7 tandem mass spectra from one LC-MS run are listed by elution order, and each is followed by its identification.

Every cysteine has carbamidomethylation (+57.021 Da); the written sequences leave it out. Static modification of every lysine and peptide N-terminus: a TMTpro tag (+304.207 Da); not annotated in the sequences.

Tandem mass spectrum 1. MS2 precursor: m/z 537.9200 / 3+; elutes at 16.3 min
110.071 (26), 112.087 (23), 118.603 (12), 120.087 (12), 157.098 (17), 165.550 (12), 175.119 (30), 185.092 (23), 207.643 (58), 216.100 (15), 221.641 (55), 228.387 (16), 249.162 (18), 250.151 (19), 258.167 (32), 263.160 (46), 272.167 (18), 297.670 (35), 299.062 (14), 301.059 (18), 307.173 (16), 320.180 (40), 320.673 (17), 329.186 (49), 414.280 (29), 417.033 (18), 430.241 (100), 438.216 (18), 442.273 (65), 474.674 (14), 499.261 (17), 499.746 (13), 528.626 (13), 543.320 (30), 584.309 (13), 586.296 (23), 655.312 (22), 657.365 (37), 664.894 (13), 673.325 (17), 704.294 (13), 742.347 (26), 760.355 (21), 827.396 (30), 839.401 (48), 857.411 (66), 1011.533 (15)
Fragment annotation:
ion	m/z
imm(H)	110.071
imm(R-NH3)	112.087
PS-CO internal	157.098
y_1	175.119
PS internal	185.092
TN internal	216.100
b_1++	221.641
b_2-H2O++	263.160
b_2++	272.167
b_3-H2O++	320.180
b_3-NH3++	320.673
b_3++	329.186
a_1	414.280
y_4	430.241
b_1	442.273
y_5-H3PO4	499.261
b_7-NH3++	499.746
b_2	543.320
y_6-H3PO4	586.296
b_3	657.365
y_7-H3PO4	673.325
y_8-H3PO4	760.355
y_9-H3PO4	857.411
Rank 1: HTNPSSSS(ph)PGTR
Chance of being right: 95%
Modified residues: phosphorylation on S8 | Protein's organism: Homo sapiens

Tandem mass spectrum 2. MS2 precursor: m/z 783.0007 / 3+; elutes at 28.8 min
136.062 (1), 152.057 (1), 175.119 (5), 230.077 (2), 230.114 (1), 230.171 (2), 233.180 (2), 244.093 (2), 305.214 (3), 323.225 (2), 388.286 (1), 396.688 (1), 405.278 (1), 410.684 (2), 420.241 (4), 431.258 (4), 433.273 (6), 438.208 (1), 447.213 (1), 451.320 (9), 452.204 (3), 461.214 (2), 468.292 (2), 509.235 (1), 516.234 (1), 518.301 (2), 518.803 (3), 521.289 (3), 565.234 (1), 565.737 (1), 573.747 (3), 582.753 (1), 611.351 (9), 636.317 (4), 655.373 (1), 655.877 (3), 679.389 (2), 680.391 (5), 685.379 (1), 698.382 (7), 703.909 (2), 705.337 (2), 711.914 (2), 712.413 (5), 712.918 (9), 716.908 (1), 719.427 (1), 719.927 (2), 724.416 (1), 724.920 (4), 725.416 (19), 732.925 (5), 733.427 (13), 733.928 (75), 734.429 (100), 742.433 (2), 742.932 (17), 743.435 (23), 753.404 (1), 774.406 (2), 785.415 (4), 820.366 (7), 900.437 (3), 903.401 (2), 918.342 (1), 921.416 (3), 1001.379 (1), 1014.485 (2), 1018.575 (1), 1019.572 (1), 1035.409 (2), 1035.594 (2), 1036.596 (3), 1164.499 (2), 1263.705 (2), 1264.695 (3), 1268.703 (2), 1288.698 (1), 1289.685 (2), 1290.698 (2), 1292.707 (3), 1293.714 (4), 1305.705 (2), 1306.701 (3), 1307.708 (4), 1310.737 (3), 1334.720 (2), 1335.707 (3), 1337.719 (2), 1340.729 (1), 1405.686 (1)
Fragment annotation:
ion	m/z
cleaved tag	305.214
b_1	420.241
y_1	451.320
b_2	521.289
y_2	611.351
b_3	636.317
y_3	698.382
b_4-H3PO4	705.337
y_4	785.415
b_5-H3PO4	820.366
y_5	900.437
b_5	918.342
b_6-H3PO4	921.416
b_6-H2O	1001.379
y_6	1014.485
b_8-H3PO4	1164.499
Rank 1: DTDS(ph)DTQDANDSSCK
Chance of being right: 90%
Modified residues: phosphorylation on S4 | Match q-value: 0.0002 | Protein's organism: Homo sapiens

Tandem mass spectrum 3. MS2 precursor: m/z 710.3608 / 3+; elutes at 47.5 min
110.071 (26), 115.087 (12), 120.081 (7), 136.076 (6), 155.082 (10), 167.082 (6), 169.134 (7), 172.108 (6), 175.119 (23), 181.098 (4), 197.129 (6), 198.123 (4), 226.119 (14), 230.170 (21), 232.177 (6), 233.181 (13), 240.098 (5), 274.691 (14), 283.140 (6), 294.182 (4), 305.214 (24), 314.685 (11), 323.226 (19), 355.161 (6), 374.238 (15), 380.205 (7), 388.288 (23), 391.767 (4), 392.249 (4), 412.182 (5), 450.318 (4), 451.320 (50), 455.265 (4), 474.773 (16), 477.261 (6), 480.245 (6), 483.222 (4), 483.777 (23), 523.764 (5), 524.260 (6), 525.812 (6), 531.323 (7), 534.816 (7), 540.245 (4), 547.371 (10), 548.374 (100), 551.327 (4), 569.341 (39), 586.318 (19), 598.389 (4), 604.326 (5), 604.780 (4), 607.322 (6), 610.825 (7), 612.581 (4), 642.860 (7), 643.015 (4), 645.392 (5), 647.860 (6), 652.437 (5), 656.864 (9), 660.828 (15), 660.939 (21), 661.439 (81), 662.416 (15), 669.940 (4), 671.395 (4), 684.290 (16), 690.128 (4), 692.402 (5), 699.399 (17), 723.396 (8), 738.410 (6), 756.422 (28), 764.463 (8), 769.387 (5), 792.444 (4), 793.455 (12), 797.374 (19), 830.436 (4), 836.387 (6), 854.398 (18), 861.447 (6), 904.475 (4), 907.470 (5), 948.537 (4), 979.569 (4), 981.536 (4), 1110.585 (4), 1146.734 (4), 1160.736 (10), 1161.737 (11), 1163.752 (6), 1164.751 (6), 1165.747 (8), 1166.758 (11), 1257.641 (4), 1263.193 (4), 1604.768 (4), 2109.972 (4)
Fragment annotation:
ion	m/z
y_2++	274.691
GPQ internal	283.140
cleaved tag	305.214
PQE internal	355.161
GPQE internal	412.182
y_1	451.320
PDLGP internal	480.245
PQEQ internal	483.222
y_2	548.374
b_3-H3PO4	586.318
y_3-NH3	645.392
y_3	662.416
b_3	684.290
b_4-H3PO4	699.399
y_10++	723.396
b_5-H3PO4	756.422
a_4	769.387
y_4	793.455
b_4	797.374
b_5-H2O	836.387
b_5	854.398
b_7-H3PO4	981.536
b_8-H3PO4	1110.585
Rank 1: S(ph)PDLGPQEQMNPK
Chance of being right: 99%
Modified residues: phosphorylation on S1 | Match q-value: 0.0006 | Protein's organism: Homo sapiens

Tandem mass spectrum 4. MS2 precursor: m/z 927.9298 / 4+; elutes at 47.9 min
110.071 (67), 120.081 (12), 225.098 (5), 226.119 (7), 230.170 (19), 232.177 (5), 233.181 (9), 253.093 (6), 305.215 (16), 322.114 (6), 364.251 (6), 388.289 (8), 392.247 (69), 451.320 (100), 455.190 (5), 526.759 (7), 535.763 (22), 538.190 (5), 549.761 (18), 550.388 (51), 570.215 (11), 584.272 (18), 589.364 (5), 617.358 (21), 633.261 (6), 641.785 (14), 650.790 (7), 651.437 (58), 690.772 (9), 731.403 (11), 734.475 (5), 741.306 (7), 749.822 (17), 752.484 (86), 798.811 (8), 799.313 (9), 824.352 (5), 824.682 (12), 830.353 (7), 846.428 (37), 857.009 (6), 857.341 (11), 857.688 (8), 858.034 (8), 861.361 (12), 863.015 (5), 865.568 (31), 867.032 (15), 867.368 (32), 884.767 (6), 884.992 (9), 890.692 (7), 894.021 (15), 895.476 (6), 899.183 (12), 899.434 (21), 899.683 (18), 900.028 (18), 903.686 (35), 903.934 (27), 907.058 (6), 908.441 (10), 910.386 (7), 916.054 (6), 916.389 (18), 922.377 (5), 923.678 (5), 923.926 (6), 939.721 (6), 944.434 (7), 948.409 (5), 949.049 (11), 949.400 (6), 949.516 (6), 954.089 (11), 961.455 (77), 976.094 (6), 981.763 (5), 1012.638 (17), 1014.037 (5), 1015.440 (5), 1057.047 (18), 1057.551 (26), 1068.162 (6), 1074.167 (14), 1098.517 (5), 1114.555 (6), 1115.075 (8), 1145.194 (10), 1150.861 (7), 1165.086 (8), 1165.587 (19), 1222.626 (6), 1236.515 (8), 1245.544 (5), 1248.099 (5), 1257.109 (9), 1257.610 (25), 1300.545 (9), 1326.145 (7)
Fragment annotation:
ion	m/z
imm(H)	110.071
imm(F)	120.081
DH-CO internal	225.098
PQ internal	226.119
DH internal	253.093
cleaved tag	305.215
a_1	364.251
b_1	392.247
y_1	451.320
PQND internal	455.190
b_7++	549.761
y_2	550.388
PQNDD internal	570.215
b_8-H3PO4++	584.272
a_3	589.364
b_3	617.358
b_8++	633.261
b_9-H3PO4++	641.785
y_3	651.437
b_9++	690.772
b_4	731.403
y_4-H2O	734.475
b_11-H3PO4++	749.822
y_4	752.484
b_11++	798.811
b_11++ M+1	799.313
b_5	846.428
b_19+++	857.009
b_19+++ M+1	857.341
y_5	865.568
b_14-H3PO4++	922.377
parent-NH3++++	923.678
parent-NH3++++ M+1	923.926
b_6-NH3	944.434
b_6	961.455
y_6	1012.638
y_15++	1057.047
y_15++ M+1	1057.551
b_7	1098.517
y_16++	1114.555
y_17++	1165.086
y_17++ M+1	1165.587
y_19-H3PO4++	1257.109
y_19-H3PO4++ M+1	1257.610
Rank 1: SPQNDDHS(ph)DTDSEENRDNQQFLTTVK
Chance of being right: 99%
Modified residues: phosphorylation on S8 | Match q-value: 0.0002 | Protein's organism: Homo sapiens

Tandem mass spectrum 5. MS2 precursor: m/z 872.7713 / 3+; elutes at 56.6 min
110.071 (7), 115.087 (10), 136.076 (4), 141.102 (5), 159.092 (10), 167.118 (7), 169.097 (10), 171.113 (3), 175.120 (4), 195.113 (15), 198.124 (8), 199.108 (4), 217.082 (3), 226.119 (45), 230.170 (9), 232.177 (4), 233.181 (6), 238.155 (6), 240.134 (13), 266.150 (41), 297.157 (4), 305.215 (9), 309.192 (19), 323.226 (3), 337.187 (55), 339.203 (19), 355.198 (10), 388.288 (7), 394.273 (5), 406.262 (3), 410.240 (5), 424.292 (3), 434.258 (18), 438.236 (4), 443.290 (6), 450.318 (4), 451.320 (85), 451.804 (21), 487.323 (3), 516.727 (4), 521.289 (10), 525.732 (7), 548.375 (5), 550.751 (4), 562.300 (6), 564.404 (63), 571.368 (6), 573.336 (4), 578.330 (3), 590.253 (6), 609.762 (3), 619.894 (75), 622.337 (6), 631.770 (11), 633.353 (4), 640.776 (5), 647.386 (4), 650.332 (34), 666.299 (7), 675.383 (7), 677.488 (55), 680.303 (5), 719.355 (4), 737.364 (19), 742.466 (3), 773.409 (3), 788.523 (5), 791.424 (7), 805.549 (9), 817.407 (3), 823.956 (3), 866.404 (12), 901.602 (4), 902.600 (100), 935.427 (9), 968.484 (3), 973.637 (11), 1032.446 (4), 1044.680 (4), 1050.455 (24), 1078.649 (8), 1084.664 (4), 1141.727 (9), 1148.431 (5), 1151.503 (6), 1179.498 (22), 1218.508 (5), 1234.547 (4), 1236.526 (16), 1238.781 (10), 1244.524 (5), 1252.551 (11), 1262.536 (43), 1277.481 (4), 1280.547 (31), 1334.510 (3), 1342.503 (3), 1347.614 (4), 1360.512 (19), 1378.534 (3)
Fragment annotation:
ion	m/z
PA-CO internal	141.102
PP-CO internal	167.118
PA internal	169.097
TP-CO internal	171.113
PP internal	195.113
PQ-CO internal	198.124
TP internal	199.108
SE internal	217.082
PQ internal	226.119
PAA internal	240.134
PPA internal	266.150
APQ internal	297.157
cleaved tag	305.215
PPAA internal	337.187
PQL internal	339.203
a_1	406.262
APQL internal	410.240
b_1	434.258
y_5-NH3++	443.290
y_1	451.320
y_5++	451.804
y_6++	487.323
b_2	521.289
PPAAPQ internal	562.300
y_2	564.404
y_8++	571.368
PAAPQL internal	578.330
y_9++	619.894
a_3	622.337
b_3	650.332
y_3	677.488
b_4-H2O	719.355
b_4	737.364
y_4-NH3	788.523
y_4	805.549
b_5	866.404
y_5	902.600
b_6-H3PO4	935.427
y_6	973.637
y_7	1044.680
b_7-H3PO4	1050.455
y_8	1141.727
b_7	1148.431
b_8-H3PO4	1179.498
y_9	1238.781
b_8	1277.481
b_9-H3PO4	1280.547
b_9-H2O	1360.512
b_9	1378.534
Rank 1: ESESES(ph)DETPPAAPQLIK
Chance of being right: 99%
Modified residues: phosphorylation on S6 | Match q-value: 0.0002 | Protein's organism: Homo sapiens

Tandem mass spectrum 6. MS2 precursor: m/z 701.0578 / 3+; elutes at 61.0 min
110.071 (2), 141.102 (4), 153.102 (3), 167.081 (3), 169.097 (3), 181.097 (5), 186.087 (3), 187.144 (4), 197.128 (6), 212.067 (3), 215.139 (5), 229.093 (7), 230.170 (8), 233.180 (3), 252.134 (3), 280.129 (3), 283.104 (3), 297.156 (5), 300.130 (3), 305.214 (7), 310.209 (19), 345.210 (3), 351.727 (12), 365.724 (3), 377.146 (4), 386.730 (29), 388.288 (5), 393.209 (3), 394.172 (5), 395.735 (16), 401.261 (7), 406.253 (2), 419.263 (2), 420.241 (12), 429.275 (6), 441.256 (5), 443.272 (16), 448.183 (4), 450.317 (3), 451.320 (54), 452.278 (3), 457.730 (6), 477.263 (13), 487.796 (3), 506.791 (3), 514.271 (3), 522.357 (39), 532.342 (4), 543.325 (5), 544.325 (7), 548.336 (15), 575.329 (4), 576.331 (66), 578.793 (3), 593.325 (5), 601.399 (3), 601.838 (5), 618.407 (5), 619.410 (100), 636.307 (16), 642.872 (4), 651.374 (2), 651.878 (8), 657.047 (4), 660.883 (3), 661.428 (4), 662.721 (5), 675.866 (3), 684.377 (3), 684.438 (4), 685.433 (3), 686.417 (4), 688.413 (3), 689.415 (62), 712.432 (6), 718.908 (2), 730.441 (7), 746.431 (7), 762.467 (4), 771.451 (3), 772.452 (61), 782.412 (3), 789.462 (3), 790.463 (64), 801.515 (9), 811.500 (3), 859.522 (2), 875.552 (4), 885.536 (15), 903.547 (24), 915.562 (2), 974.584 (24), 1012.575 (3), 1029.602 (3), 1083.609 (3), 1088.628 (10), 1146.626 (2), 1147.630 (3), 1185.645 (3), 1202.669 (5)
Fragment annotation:
ion	m/z
PA-CO internal	141.102
PA internal	169.097
AN internal	186.087
LT-CO internal	187.144
LT-H2O internal	197.128
LT internal	215.139
NN internal	229.093
ANN internal	300.130
cleaved tag	305.214
y_3++	310.209
y_4-H3PO4++	351.727
y_5-H3PO4++	401.261
b_1	420.241
y_1	451.320
b_2	477.263
y_2	522.357
a_3	548.336
b_3	576.331
y_3-H2O	601.399
y_3	619.410
b_4	689.415
a_5	762.467
b_5-H2O	772.452
y_4-H2O	782.412
b_5	790.463
y_5-H3PO4	801.515
a_6	875.552
b_6-H2O	885.536
b_6	903.547
y_6-H3PO4	915.562
b_7	974.584
y_7-H3PO4	1029.602
b_8	1088.628
b_9-NH3	1185.645
b_9	1202.669
Rank 1: DGVLTLANNVT(ph)PAK
Chance of being right: 99%
Modified residues: phosphorylation on T11 | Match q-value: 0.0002 | Protein's organism: Homo sapiens

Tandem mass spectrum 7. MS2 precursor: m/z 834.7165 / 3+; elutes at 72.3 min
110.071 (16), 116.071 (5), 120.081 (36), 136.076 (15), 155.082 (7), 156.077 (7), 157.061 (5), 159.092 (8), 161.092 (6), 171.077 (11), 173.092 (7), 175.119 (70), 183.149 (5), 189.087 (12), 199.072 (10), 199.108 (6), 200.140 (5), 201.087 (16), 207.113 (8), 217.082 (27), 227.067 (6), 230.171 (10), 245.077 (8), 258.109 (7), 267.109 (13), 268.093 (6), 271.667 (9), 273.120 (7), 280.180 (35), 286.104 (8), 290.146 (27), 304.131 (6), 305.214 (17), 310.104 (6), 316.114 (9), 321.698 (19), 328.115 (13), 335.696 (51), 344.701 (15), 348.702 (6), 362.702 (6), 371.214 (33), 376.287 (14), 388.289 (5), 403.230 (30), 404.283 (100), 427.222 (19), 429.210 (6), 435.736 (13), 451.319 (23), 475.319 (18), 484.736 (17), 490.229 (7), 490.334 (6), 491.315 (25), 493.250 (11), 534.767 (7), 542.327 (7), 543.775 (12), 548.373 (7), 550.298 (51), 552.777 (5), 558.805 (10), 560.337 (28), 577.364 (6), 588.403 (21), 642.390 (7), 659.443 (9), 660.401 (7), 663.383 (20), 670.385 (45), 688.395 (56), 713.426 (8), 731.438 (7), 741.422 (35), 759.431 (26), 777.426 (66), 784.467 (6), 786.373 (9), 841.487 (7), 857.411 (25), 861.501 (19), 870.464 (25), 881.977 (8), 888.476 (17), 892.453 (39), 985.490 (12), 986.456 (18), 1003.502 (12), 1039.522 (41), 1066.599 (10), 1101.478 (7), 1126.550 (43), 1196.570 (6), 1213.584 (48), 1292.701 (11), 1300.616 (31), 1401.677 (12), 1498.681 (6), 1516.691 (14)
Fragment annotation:
ion	m/z
imm(F)	120.081
TS-CO internal	161.092
TS-H2O internal	171.077
AE-CO internal	173.092
y_1	175.119
TS internal	189.087
DT-H2O internal	199.072
AE internal	201.087
DT internal	217.082
ED-H2O internal	227.067
ED internal	245.077
y_2-NH3	273.120
y_2	290.146
cleaved tag	305.214
AED internal	316.114
a_1	376.287
y_3	403.230
b_1	404.283
FDNL internal	490.229
b_2	491.315
y_4	550.298
b_3-H3PO4	560.337
y_5	663.383
b_4-H3PO4	688.395
b_5-H3PO4	759.431
y_6	777.426
b_4	786.373
b_5	857.411
b_6-H3PO4	888.476
y_7	892.453
b_6	986.456
b_7-H3PO4	1003.502
y_8	1039.522
b_7	1101.478
y_9	1126.550
y_10	1213.584
y_11	1300.616
y_12	1401.677
y_13-H2O	1498.681
y_13	1516.691
Rank 1: VSS(ph)QAEDTSSSFDNLFIDR
Chance of being right: 98%
Modified residues: phosphorylation on S3 | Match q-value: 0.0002 | Protein's organism: Homo sapiens

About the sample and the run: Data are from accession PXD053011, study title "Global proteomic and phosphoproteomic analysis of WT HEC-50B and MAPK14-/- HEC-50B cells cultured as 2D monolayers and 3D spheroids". Source species: Homo sapiens. Sample conditions: strain: HEC-50B; material: cells; time: 12 days culture; extract: phosphopeptides (Fe-NTA enrichment); mixed conditions: wild type and MAPK14 knockout, 2D monolayer and 3D spheroid; fraction: 3. Digestion of the proteins employed trypsin. Acquisition: HCD on Orbitrap Exploris 480.